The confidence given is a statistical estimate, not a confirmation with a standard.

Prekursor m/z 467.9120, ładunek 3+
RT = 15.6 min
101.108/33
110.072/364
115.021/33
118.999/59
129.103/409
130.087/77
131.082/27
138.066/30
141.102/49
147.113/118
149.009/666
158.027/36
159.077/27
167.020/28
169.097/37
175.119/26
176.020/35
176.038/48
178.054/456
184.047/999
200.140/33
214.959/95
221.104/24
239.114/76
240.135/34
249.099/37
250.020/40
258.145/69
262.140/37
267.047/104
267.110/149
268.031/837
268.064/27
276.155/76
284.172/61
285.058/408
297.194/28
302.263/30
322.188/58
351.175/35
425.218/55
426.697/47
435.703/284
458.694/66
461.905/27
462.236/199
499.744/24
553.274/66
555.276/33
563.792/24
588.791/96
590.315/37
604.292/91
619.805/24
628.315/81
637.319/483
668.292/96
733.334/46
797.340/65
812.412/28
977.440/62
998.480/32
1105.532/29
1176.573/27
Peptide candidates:
1. KPAKEEEKGEEK (prob. 0.99)
Modifications: none
Molecular formula: C59H100N16O23
Precursor mass error: -0.4 ppm
Intensity explained: 26%
Bonds covered: 7 of 11
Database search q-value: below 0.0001
Species: Ectocarpus siliculosus
What each peak is: {"y11++": 637.319, "y1-H2O": 129.103, "precursor-NH3+++": 462.236, "y1": 147.113, "y10++": 588.791, "b11++": 628.315, "y1-NH3": 130.087, "y2": 276.155, "y2-H2O": 258.145, "y9++": 553.274, "y8": 977.440, "y5": 590.315, "y6-H2O++": 351.175, "a1": 101.108, "b10-NH3++": 555.276, "y9": 1105.532, "b3": 297.194, "b7": 812.412, "precursor-H2O+++": 461.905, "y10": 1176.573, "b10++": 563.792, "b11-NH3++": 619.805}

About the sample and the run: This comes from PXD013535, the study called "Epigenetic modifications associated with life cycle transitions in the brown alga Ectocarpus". The biological source of the sample is Ectocarpus siliculosus. Conditions of this sample: strain: Ec32; material: histones from isolated nuclei; extract: acid-extracted histones, SDS-PAGE gel band, protease digest. Cleavage enzyme: trypsin. Measured on Q Exactive HF-X (HCD).